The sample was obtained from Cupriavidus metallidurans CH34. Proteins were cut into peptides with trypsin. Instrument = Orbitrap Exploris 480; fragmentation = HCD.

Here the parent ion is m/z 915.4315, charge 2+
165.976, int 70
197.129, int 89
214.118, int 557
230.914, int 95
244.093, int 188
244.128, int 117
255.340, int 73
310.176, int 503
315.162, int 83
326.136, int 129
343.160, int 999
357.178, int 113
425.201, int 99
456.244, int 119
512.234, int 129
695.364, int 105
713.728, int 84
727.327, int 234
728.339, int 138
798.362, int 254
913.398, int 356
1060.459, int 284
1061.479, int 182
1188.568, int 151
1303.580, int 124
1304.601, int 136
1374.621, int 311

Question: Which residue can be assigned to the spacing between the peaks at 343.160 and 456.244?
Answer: The spacing of 113.084 matches leucine or isoleucine (L/I), whose residue mass is 113.084.

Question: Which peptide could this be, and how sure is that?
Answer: VNEIADKFN[Deamidated]ASQSDYK - 0.99

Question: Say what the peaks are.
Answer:
214.118	b2+
244.093	int NE
244.128	int DK
310.176	y2+
315.162	a3+
326.136	b3-NH3+
343.160	b3+
357.178	int NEI
425.201	y3+
456.244	b4+
512.234	y4+
727.327	y6+
798.362	y7+
913.398	y8+
1060.459	y9+
1303.580	y11+
1374.621	y12+

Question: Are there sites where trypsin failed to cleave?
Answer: The chain stayed uncut after K7, which makes 1.

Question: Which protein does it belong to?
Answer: sn-glycerol-3-phosphate-binding periplasmic protein UgpB (ugpB, Q1LLP2), residues 42 to 57.